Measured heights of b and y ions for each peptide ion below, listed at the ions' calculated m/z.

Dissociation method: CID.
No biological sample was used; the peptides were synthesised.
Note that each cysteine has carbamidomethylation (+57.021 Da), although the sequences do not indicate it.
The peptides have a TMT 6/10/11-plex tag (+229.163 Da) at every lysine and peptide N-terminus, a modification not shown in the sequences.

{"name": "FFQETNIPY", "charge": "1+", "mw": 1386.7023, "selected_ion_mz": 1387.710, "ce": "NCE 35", "productMz": [524.3070, 652.3656, 781.4082, 864.4098, 882.4559, 996.4988, 1109.5829, 1206.6356], "rel": [3, 7, 15, 2, 13, 100, 50, 4], "annotation": ["b2+", "b3+", "b4+", "y7+", "b5+", "b6+", "b7+", "b8+"]}

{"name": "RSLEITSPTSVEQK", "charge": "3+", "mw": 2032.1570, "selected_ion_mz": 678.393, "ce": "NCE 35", "productMz": [237.1553, 252.6708, 317.1921, 358.2186, 366.7263, 376.2757, 386.2713, 414.7607, 460.7661, 465.2845, 473.3033, 504.3343, 508.8005, 552.8085, 557.3269, 586.3874, 603.3324, 607.8508, 633.3769, 651.3668, 659.8744, 700.9009, 715.4300, 732.4453, 765.4222, 780.9377, 819.4774, 828.5141, 829.4515, 920.5250, 929.5618, 1016.5938, 1017.5778, 1104.6099, 1205.6575, 1214.6942, 1301.7262, 1318.7416, 1400.7947], "rel": [1, 1, 2, 13, 2, 36, 2, 4, 1, 7, 3, 59, 49, 5, 8, 5, 1, 21, 100, 58, 3, 34, 9, 26, 90, 1, 31, 11, 42, 16, 18, 25, 31, 5, 2, 4, 4, 2, 3], "annotation": ["b2++", "y2++", "y3++", "b4++", "y4++", "y1+", "b1+", "b5++", "y6++", "b6++", "b2+", "y2+", "b7++", "y8++", "b8++", "b3+", "y9++", "b9++", "y3+", "b10++", "y10++", "b11++", "b4+", "y4+", "b12++", "y12++", "y5+", "b5+", "b13++", "y6+", "b6+", "b7+", "y7+", "y8+", "y9+", "b9+", "b10+", "y10+", "b11+"]}

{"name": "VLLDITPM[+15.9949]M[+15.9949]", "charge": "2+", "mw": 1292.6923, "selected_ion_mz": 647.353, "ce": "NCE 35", "productMz": [313.0887, 410.1414, 511.1891, 555.4067, 624.2731, 670.4337, 739.3001, 783.5178, 884.5654, 1128.6536], "rel": [2, 83, 16, 3, 2, 2, 1, 17, 100, 3], "annotation": ["y2+", "y3+", "y4+", "b3+", "y5+", "b4+", "y6+", "b5+", "b6+", "b8+"]}

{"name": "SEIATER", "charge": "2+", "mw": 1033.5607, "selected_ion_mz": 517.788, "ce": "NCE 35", "productMz": [175.1190, 238.6268, 304.1616, 317.2022, 359.6901, 405.2092, 446.2448, 476.2463, 559.3289, 589.3304, 630.3660, 718.3730, 731.4137, 860.4563], "rel": [79, 2, 12, 17, 7, 15, 87, 19, 30, 66, 60, 13, 55, 100], "annotation": ["y1+", "y4++", "y2+", "b1+", "y6++", "y3+", "b2+", "y4+", "b3+", "y5+", "b4+", "y6+", "b5+", "b6+"]}

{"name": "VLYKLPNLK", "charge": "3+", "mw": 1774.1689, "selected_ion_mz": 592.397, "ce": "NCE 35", "productMz": [302.2050, 329.2386, 350.7314, 376.2757, 442.3227, 481.8256, 489.3598, 538.3676, 585.9023, 603.4027, 605.3860, 643.9155, 667.4340, 700.4555, 723.9761, 813.5396, 962.6439, 1075.7280], "rel": [1, 19, 2, 13, 13, 53, 11, 86, 16, 6, 6, 19, 31, 100, 70, 14, 4, 5], "annotation": ["y3++", "b1+", "y4++", "y1+", "b2+", "b4++", "y2+", "b5++", "y6++", "y3+", "b3+", "b7++", "y7++", "y4+", "y8++", "y5+", "b4+", "b5+"]}

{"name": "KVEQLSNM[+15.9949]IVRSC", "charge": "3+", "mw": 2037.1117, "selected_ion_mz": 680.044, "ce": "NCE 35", "productMz": [408.2732, 472.3025, 528.8445, 572.3605, 587.4281, 629.3820, 634.3341, 702.8997, 759.4417, 808.9760, 930.5425], "rel": [100, 100, 100, 33, 67, 100, 33, 67, 33, 67, 33], "annotation": ["b3++", "b4++", "b5++", "b6++", "b1+", "b7++", "y5+", "b8++", "b9++", "b10++", "b12++"]}

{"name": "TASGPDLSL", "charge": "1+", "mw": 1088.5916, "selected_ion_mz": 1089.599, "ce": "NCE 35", "productMz": [331.2179, 402.2550, 489.2870, 546.3085, 601.3192, 758.3882, 759.3883, 871.4723, 958.5043], "rel": [2, 7, 10, 9, 2, 100, 5, 34, 38], "annotation": ["b1+", "b2+", "b3+", "b4+", "y6+", "b6+", "y8+", "b7+", "b8+"]}

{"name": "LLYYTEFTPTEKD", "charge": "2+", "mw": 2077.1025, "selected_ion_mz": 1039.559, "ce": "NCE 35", "productMz": [343.2543, 456.3383, 491.3027, 619.4017, 620.3453, 721.3929, 730.3613, 782.4650, 818.4457, 868.4351, 883.5127, 919.4934, 973.0398, 1012.5552, 1066.5618, 1159.6237, 1195.6044, 1260.6714, 1296.6521, 1458.7719, 1459.7155, 1587.8145, 1622.7787, 1735.8628], "rel": [19, 41, 24, 39, 20, 8, 1, 38, 100, 2, 23, 33, 55, 61, 30, 32, 18, 55, 43, 4, 40, 12, 35, 10], "annotation": ["b1+", "b2+", "y2+", "b3+", "y3+", "y4+", "y10++", "b4+", "y5+", "y12++", "b5+", "y6+", "b12++", "b6+", "y7+", "b7+", "y8+", "b8+", "y9+", "b10+", "y10+", "b11+", "y11+", "y12+"]}

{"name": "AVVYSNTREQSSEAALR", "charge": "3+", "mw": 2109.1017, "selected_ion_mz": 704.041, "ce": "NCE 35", "productMz": [288.2030, 301.2073, 359.2401, 400.2757, 430.2773, 431.2249, 499.3441, 559.3198, 560.8193, 573.7968, 624.3206, 625.3406, 646.3519, 662.4075, 681.3420, 689.3698, 724.8580, 732.8859, 733.3839, 749.4395, 776.4019, 806.3897, 840.9232, 855.9239, 861.4424, 863.4824, 876.4417, 905.4581, 911.9603, 964.5301, 968.5023, 990.4850, 1249.6738], "rel": [2, 13, 4, 16, 34, 4, 22, 5, 8, 5, 8, 9, 14, 16, 5, 26, 7, 5, 16, 10, 7, 19, 95, 32, 14, 11, 47, 19, 100, 3, 47, 18, 1], "annotation": ["y2+", "b1+", "y3+", "b2+", "y4+", "y8++", "b3+", "y5+", "b8++", "y10++", "y11++", "b9++", "y6+", "b4+", "y12++", "b10++", "y13++", "b11++", "y7+", "b5+", "b12++", "y14++", "b13++", "y15++", "y8+", "b6+", "b14++", "y16++", "b15++", "b7+", "b16++", "y9+", "b9+"]}

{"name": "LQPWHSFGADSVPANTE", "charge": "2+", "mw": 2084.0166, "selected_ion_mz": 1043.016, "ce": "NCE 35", "productMz": [343.2543, 363.1510, 471.3128, 531.2409, 591.8165, 627.3351, 630.3093, 684.8485, 717.3414, 728.3646, 754.4449, 777.8987, 826.4252, 832.3683, 861.9437, 891.5038, 903.4054, 918.9651, 960.4269, 969.4890, 978.5359, 1107.4952, 1125.6042, 1182.6257, 1194.5273, 1253.6628, 1331.5862, 1368.6898, 1455.7218, 1554.7903, 1614.7183], "rel": [2, 1, 8, 68, 3, 4, 3, 10, 2, 10, 11, 11, 6, 1, 9, 17, 1, 16, 8, 16, 15, 4, 8, 4, 2, 9, 3, 25, 6, 100, 4], "annotation": ["b1+", "y3+", "b2+", "y5+", "b8++", "b9++", "y6+", "b10++", "y7+", "b11++", "b4+", "b12++", "b13++", "y8+", "b14++", "b5+", "y9+", "b15++", "y10+", "b16++", "b6+", "y11+", "b7+", "b8+", "y12+", "b9+", "y13+", "b10+", "b11+", "b12+", "y15+"]}

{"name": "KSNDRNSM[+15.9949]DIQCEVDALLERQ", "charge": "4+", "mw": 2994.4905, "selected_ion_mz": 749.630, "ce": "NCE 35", "productMz": [294.2177, 303.1775, 391.8962, 394.7552, 420.9069, 432.2201, 452.2686, 472.2640, 508.2610, 530.3192, 536.7853, 545.3042, 545.9557, 587.4281, 588.6418, 616.8006, 630.8567, 641.9854, 658.3882, 674.4601, 684.9996, 698.3298, 704.3744, 718.0224, 729.4254, 736.6722, 756.3647, 761.8878, 774.6865, 780.0438, 788.5031, 794.8854, 803.6971, 818.4299, 844.4523, 855.4332, 868.4031, 882.4592, 898.4473, 903.5300, 911.9191, 943.5208, 950.4811, 962.4745, 968.9406, 1026.9957, 1046.9911, 1059.6311, 1072.5634, 1076.5300, 1134.0435, 1161.5261, 1169.5620, 1226.1040, 1232.5940, 1347.1674, 1360.6526, 1473.7366], "rel": [4, 8, 1, 1, 1, 21, 16, 4, 61, 5, 5, 61, 25, 12, 66, 5, 4, 30, 100, 3, 82, 9, 8, 51, 95, 5, 61, 24, 3, 93, 11, 3, 3, 87, 89, 25, 7, 42, 24, 4, 1, 32, 45, 4, 3, 43, 26, 4, 14, 9, 8, 1, 17, 5, 13, 1, 3, 3], "annotation": ["b1++", "y2+", "b6+++", "b3++", "b7+++", "y3+", "b4++", "y8++", "b9+++", "b5++", "y9++", "y4+", "b10+++", "b1+", "b11+++", "y10++", "b7++", "b12+++", "y5+", "b2+", "b13+++", "y17+++", "b8++", "b14+++", "y6+", "y18+++", "b15+++", "b9++", "y19+++", "b16+++", "b3+", "y13++", "y20+++", "b10++", "y7+", "b18+++", "y14++", "b11++", "b19+++", "b4+", "y15++", "y8+", "b20+++", "b12++", "y16++", "b13++", "y17++", "b5+", "y9+", "b14++", "b15++", "y19++", "b16++", "b17++", "y10+", "b19++", "y11+", "y12+"]}